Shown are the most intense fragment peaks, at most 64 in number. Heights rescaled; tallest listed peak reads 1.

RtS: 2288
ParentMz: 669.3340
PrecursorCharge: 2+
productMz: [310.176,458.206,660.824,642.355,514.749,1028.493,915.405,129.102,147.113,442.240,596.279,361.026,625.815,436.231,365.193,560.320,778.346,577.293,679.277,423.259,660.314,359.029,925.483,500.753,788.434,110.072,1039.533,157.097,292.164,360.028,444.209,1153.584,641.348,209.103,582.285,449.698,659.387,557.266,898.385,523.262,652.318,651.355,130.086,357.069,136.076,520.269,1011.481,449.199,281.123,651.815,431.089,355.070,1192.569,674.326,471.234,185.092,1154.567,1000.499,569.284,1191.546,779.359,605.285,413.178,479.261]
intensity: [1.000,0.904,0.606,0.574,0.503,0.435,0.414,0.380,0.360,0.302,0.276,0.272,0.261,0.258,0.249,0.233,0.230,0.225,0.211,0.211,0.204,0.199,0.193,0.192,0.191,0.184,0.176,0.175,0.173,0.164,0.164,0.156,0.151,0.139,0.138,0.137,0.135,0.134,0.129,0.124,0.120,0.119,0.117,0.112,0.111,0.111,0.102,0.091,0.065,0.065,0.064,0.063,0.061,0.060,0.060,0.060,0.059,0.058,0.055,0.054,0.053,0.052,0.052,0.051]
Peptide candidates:
1. SPNNHEVHIYK 0.99
Modified residues: none
Elemental formula: C59H88N18O18
Calculated monoisotopic mass: 1336.6524 Da
Matched intensity: 71%
Bond coverage: 10 of 10
Protein match: Actin-related protein 2/3 complex subunit 1A (ARPC1A, Q92747)
Protein positions: 26-36
Organism: Homo sapiens
Observed mass: 1336.653 Da
Order not shown by the fragments: none
Assignments: y1 = 147.113, y2 = 310.176, y3 = 423.259, y4 = 560.320, y5 = 659.387, y6 = 788.434, y7 = 925.483, y8 = 1039.533, y8++ = 520.269, y9 = 1153.584, y9++ = 577.293, y10++ = 625.815, b2 = 185.092, b4 = 413.178, b6 = 679.277, b7 = 778.346, b8 = 915.405, b8++ = 458.206, b9 = 1028.493, b9++ = 514.749, b10 = 1191.546, b10++ = 596.279, y1-H2O = 129.102, y1-NH3 = 130.086, y2-H2O = 292.164, y5-NH3 = 642.355, b3-H2O = 281.123, b8-NH3 = 898.385, b8-H2O++ = 449.199, b8-NH3++ = 449.698, a2 = 157.097, a9 = 1000.499, prec-NH3++ = 660.824, int(EVHI) = 479.261, immonium H = 110.072, immonium Y = 136.076

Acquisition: The sample was prepared from Homo sapiens. The method of fragmentation was HCD.